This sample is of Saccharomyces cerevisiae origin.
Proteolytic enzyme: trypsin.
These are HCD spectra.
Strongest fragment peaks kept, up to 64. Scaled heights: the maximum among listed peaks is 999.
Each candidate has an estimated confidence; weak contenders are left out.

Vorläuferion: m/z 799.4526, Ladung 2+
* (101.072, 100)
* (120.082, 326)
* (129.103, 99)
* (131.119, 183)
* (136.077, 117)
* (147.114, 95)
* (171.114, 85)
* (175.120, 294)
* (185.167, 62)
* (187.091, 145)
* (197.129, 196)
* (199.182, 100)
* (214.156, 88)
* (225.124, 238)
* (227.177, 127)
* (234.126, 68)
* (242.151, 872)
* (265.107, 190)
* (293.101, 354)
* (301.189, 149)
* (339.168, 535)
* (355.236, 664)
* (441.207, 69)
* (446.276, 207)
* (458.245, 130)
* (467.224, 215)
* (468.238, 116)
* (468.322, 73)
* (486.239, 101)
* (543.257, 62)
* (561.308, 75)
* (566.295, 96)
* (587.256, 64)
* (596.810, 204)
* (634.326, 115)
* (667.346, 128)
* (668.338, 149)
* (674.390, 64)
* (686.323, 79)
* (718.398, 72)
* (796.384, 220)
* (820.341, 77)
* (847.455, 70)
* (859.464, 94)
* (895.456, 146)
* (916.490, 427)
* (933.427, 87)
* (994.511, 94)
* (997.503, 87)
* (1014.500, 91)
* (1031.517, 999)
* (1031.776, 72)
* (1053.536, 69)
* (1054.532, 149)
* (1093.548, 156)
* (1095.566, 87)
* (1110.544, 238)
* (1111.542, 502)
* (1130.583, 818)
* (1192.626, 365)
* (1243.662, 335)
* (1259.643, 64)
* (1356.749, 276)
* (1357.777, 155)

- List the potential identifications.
  LQLLVN[Deamidated]GNAIDALSR (very high, 99%)

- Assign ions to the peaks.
  imm. Q: 101.072
y1: 175.120
internal LL-CO: 199.182
a2: 214.156
b2-NH3: 225.124
internal LL: 227.177
b2: 242.151
b3: 355.236
y4: 446.276
b4: 468.322
y5: 561.308
y6: 674.390
y8: 859.464
y9: 916.490
y10-NH3: 1014.500
y10: 1031.517
y11: 1130.583
y12: 1243.662
y13: 1356.749

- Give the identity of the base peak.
  The signal at m/z 1031.517 is annotated y10: the last 10 residues (NGNAIDALSR), charge 1+.

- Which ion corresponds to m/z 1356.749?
  The identity of the m/z 1356.749 peak is y13: the last 13 residues (LLVNGNAIDALSR), charge 1+.

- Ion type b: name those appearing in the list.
  b2, b3 and b4.

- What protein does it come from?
  Translation factor GUF1, mitochondrial (GUF1, P46943), residues 534 to 548.